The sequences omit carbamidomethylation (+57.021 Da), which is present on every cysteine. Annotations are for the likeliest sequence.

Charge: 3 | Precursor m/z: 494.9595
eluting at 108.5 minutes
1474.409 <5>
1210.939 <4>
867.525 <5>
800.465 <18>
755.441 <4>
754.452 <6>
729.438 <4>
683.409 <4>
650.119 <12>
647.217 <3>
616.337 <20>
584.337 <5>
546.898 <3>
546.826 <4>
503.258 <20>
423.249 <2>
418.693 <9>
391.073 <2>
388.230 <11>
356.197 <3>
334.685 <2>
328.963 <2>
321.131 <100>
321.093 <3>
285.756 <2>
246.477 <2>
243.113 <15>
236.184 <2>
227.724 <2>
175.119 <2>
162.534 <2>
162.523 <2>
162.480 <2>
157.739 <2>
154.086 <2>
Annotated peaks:
mz,ion
175.119,y1
388.230,y3
503.258,y4
616.337,y5
729.438,y6
800.465,y7
584.337,b5
683.409,b6
754.452,b7
867.525,b8
Ranked matches:
- KLDNLVAILDVNR	confident, 99%
Precursor mass error: +0.1 ppm
Share of listed intensity explained: 33%
Observed mass: 1481.857 Da
Peptide ends: one end was not made by the enzyme
Order taken from the database: K1-L5, V11-N12

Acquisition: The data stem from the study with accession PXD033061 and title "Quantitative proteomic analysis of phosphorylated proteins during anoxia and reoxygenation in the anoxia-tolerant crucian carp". Biological source: Carassius carassius. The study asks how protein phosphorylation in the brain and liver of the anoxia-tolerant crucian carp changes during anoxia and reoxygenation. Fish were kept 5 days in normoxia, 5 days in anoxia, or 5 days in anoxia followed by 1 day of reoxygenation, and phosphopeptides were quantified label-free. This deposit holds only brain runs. Sample details: material: brain; extract: phosphopeptides (TiO2 enrichment). Digestion of the proteins employed trypsin. Instrument of acquisition: Q Exactive.